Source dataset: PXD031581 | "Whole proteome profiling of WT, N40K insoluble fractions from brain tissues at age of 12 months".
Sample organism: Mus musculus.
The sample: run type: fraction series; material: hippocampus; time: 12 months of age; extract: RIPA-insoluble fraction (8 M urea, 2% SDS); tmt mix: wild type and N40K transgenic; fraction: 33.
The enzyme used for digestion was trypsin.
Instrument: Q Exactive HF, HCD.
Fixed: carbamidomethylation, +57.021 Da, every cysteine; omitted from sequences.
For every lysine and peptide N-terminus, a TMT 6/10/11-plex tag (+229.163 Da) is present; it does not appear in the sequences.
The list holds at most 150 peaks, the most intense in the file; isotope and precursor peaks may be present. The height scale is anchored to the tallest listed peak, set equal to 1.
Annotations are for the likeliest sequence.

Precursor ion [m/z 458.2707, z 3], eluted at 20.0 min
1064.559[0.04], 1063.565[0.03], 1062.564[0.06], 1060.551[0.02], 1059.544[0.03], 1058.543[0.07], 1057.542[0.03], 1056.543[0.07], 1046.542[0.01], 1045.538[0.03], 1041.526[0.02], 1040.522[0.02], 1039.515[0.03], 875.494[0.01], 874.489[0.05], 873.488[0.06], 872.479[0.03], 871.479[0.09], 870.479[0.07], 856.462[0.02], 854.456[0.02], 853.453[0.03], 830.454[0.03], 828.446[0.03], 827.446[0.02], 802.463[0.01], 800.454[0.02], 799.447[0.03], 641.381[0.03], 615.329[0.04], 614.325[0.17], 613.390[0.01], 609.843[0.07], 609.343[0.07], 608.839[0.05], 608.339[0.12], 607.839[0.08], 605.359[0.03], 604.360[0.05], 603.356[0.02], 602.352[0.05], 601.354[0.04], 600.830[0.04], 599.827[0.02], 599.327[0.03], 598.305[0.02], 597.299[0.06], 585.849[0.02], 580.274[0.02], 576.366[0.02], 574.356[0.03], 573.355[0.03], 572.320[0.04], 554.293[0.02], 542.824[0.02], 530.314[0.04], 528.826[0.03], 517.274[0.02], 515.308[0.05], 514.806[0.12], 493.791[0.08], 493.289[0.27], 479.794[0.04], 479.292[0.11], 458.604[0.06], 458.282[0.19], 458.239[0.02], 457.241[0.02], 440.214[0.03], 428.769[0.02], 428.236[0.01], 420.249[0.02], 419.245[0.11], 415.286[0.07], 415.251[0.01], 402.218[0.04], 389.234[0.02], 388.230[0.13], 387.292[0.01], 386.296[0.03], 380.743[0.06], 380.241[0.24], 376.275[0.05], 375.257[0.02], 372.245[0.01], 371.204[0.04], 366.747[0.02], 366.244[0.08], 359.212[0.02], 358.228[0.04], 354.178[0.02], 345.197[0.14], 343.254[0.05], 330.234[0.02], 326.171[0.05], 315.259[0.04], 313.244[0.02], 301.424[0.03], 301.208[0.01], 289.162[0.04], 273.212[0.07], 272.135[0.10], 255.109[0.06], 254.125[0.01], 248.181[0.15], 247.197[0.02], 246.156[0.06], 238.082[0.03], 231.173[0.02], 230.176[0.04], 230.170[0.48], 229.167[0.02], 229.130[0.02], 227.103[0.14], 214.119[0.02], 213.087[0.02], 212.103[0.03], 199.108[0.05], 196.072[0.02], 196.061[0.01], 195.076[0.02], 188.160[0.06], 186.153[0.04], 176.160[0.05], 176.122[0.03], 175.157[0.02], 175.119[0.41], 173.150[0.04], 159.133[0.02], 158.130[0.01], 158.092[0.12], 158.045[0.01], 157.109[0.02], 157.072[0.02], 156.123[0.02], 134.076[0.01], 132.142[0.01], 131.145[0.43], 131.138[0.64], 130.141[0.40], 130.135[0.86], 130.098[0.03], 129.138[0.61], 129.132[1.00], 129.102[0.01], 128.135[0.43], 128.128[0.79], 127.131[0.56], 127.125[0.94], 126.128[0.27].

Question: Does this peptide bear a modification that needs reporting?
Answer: No modifications to list.

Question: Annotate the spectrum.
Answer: 175.119 [y(1)], 289.162 [y(2)], 388.230 [y(3)], 517.274 [y(4)], 614.325 [y(5)], 514.806 [y(7) 2+], 345.197 [b(1)], 402.218 [b(2)], 380.241 [b(3) 2+], 428.769 [b(4) 2+], 493.289 [b(5) 2+], 542.824 [b(6) 2+], 157.109 [y(1)-H2O], 158.092 [y(1)-NH3], 272.135 [y(2)-NH3], 371.204 [y(3)-NH3], 597.299 [y(5)-NH3], 326.171 [internal PEV], 440.214 [internal PEVN], 641.381 [internal GKPE], 230.170 [whole tag], 126.128 [reporter], 127.125 [reporter], 127.131 [reporter], 128.128 [reporter], 128.135 [reporter], 129.132 [reporter], 129.138 [reporter], 130.135 [reporter], 130.141 [reporter], 131.138 [reporter], 131.145 [reporter], 132.142 [reporter isotope], 176.122 [y(1) isotope], 231.173 [whole tag isotope], 380.743 [b(3) 2+ isotope], 389.234 [y(3) isotope], 493.791 [b(5) 2+ isotope], 515.308 [y(7) 2+ isotope], 598.305 [y(5)-NH3 isotope], 615.329 [y(5) isotope]

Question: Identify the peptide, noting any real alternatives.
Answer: DGKPEVNR
Confidence in the match: confident, 99%

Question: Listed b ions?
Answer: b1, b2, b3, b4, b5 and b6.

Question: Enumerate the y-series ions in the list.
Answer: y1, y2, y3, y4, y5 and y7.

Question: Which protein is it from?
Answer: Unconventional myosin-VI (Myo6, Q64331), residues 862 to 869.